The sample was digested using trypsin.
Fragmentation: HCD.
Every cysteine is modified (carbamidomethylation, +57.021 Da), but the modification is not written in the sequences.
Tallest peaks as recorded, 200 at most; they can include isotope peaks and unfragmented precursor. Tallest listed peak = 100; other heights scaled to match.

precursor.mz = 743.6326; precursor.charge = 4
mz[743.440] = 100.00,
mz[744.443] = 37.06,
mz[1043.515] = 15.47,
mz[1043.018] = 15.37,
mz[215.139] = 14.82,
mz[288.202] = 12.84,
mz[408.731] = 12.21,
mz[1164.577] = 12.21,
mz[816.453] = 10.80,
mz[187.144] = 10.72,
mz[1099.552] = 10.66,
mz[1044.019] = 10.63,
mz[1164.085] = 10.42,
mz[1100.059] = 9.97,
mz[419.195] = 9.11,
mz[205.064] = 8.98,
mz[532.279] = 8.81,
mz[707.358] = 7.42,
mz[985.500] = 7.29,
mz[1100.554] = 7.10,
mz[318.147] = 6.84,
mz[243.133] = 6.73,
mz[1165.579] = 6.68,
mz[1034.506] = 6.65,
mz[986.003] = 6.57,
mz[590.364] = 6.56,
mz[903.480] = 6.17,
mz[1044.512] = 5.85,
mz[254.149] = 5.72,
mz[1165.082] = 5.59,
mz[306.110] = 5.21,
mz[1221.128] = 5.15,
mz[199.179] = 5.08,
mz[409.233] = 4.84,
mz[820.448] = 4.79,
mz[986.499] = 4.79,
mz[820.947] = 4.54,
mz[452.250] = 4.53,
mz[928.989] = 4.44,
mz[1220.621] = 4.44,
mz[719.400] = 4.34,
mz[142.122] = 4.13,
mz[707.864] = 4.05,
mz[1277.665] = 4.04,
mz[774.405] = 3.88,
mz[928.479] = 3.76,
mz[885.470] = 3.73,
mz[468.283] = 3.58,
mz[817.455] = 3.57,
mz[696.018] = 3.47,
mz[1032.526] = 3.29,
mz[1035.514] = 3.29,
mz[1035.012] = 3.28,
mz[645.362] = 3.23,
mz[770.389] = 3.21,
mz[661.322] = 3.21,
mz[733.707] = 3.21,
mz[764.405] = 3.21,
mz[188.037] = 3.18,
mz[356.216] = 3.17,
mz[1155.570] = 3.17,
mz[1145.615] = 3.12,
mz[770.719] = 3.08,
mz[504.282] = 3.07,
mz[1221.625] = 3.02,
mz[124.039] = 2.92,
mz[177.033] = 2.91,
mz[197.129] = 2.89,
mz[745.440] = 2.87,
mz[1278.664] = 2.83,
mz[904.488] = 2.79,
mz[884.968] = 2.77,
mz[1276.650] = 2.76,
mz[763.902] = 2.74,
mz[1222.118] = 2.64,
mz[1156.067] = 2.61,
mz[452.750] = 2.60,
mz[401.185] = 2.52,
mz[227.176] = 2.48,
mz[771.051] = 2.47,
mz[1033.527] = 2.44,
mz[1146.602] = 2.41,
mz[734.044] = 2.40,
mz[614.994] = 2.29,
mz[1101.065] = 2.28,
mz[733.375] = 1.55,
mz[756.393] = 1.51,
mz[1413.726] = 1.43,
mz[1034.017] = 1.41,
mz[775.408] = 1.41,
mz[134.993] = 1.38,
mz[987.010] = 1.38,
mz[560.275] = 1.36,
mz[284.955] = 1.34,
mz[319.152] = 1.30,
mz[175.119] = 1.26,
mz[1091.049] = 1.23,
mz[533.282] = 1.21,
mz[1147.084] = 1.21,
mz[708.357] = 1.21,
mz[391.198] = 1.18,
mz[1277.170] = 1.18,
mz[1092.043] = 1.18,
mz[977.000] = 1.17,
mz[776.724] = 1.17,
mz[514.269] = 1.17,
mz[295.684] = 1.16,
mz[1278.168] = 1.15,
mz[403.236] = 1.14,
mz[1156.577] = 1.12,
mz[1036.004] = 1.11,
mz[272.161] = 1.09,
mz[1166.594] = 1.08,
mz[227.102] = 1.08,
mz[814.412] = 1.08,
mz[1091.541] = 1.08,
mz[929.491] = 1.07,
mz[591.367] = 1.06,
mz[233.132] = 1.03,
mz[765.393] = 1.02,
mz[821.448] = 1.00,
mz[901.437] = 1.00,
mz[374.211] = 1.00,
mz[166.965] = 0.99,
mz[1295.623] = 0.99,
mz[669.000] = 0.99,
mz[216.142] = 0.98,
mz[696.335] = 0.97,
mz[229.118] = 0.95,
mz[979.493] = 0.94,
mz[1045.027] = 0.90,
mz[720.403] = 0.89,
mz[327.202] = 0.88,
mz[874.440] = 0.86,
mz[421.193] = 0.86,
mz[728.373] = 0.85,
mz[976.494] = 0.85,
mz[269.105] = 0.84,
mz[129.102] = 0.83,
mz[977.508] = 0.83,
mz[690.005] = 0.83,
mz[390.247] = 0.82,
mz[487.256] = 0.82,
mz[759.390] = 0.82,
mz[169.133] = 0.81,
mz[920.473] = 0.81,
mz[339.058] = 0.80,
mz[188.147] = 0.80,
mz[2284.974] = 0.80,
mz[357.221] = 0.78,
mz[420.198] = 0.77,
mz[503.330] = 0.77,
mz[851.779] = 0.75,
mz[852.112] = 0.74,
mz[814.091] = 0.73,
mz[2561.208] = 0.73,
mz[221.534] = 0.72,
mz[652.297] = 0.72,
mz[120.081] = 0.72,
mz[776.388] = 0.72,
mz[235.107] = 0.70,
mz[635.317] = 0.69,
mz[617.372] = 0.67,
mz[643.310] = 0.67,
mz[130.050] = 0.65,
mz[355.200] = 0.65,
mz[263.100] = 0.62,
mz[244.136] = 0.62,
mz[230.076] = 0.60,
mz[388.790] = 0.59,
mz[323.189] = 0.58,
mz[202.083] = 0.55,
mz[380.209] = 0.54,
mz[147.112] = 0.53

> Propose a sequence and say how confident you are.
ITGM[Oxidation]LLEIDNSELLHMLESPESLRSK (prob. 0.99)

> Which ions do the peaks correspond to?
- y1, 147.112
- y3, 390.247
- y4, 503.330
- y5, 590.364
- y5^2, 295.684
- y6, 719.400
- y7, 816.453
- y7^2, 408.731
- y8, 903.480
- y8^2, 452.250
- y9, 1032.526
- y10, 1145.615
- y11, 1276.650
- y12, 1413.726
- y12^2, 707.358
- y13^2, 763.902
- y14^2, 820.448
- y15^2, 884.968
- y16^2, 928.479
- y17^2, 985.500
- y18^2, 1043.018
- y19^2, 1099.552
- y19^3, 733.375
- y20^2, 1164.085
- y20^3, 776.388
- y21^2, 1220.621
- y21^3, 814.091
- y22^2, 1277.170
- y22^3, 851.779
- b2, 215.139
- b3, 272.161
- b4, 419.195
- b5, 532.279
- b6, 645.362
- b7, 774.405
- y1-H2O, 129.102
- y8-H2O, 885.470
- y17-H2O^2, 976.494
- y17-NH3^2, 977.000
- y18-NH3^2, 1034.506
- y19-NH3^2, 1091.049
- y20-NH3^2, 1155.570
- b2-H2O, 197.129
- b3-H2O, 254.149
- b4-CH4SO, 355.200
- b4-H2O, 401.185
- b5-CH4SO, 468.283
- b5-H2O, 514.269
- b7-H2O, 756.393
- a2, 187.144
- a4, 391.198
- a5, 504.282
- a6, 617.372
- int. LL-CO, 199.179
- int. NS, 202.083
- int. GM[Oxidation], 205.064
- int. PE, 227.102
- int. LL, 227.176
- int. ID, 229.118
- int. DN, 230.076
- int. LE, 243.133
- int. HM, 269.105
- int. TGM[Oxidation], 306.110
- int. GM[Oxidation]L, 318.147
- int. LLE, 356.216
- int. SLR, 357.221
- int. M[Oxidation]LL, 374.211
- a2+i, 188.147
- b2+i, 216.142
- int. LE+i, 244.136
- int. GM[Oxidation]L+i, 319.152
- y7^2+i, 409.233
- b4+i, 420.198
- y8^2+i, 452.750
- b5+i, 533.282
- y5+i, 591.367
- y12^2+i, 707.864
- y6+i, 720.403
- y19^3+i, 733.707
- y19^3+2i, 734.044
- y13^2+i, 764.405
- b7+i, 775.408
- y20^3+i, 776.724
- y7+i, 817.455
- y14^2+i, 820.947
- y14^2+2i, 821.448
- y22^3+i, 852.112
- y8+i, 904.488
- y17-NH3^2+i, 977.508
- y17^2+i, 986.003
- y17^2+2i, 986.499
- y9+i, 1033.527
- y18-NH3^2+i, 1035.012
- y18-NH3^2+2i, 1035.514
- y18^2+i, 1043.515
- y18^2+2i, 1044.019
- y18^2+3i, 1044.512
- y19^2+i, 1100.059
- y19^2+2i, 1100.554
- y19^2+3i, 1101.065
- y20-NH3^2+i, 1156.067
- y20-NH3^2+2i, 1156.577
- y20^2+i, 1164.577
- y20^2+2i, 1165.082
- y20^2+3i, 1165.579
- y21^2+i, 1221.128
- y21^2+2i, 1221.625
- y21^2+3i, 1222.118

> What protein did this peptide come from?
Polyadenylate-binding protein 1 (PABPC1, P11940), residues 581 to 606; the same sequence is also encoded elsewhere (other genes: 1).

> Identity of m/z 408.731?
Peak m/z 408.731 -> y7^2: the last 7 residues (PESLRSK), charge 2+.

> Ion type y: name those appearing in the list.
y1, y3, y4, y5, y6, y7, y8, y9, y10, y11, y12, y13, y14, y15, y16, y17, y18, y19, y20, y21 and y22.